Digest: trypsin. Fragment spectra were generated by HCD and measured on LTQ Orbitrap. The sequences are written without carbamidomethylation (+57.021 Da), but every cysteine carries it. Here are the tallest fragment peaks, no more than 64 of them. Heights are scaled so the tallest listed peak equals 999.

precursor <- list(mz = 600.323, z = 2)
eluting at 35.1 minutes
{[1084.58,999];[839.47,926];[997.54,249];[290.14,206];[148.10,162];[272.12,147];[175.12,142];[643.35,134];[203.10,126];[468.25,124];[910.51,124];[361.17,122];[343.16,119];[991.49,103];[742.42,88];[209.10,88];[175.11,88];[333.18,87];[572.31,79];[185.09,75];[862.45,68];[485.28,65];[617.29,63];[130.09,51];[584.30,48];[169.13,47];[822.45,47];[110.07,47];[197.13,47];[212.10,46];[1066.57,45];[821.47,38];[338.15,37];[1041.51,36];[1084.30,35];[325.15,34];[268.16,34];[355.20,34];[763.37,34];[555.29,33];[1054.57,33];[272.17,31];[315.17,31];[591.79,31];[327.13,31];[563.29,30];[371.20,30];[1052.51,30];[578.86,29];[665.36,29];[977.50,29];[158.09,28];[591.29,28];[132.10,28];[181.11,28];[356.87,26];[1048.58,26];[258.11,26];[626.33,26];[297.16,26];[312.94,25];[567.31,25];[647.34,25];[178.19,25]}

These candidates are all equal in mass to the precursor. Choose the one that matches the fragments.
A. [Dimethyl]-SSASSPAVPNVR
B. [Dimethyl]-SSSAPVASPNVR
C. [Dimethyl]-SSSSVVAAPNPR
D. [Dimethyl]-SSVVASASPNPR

Answer: B

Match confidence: probable, 90%
Peak assignments:
175.12,y1
485.28,y4
572.31,y5
643.35,y6
742.42,y7
839.47,y8
910.51,y9
997.54,y10
1084.58,y11
203.10,b2
290.14,b3
361.17,b4
158.09,y1-NH3
371.20,y3-NH3
468.25,y4-NH3
555.29,y5-NH3
626.33,y6-NH3
821.47,y8-H2O
822.45,y8-NH3
1066.57,y11-H2O
185.09,b2-H2O
272.12,b3-H2O
343.16,b4-H2O
175.11,a2
333.18,a4
169.13,internal-PV-CO
197.13,internal-PV
212.10,internal-PN
268.16,internal-APV
355.20,internal-SAPV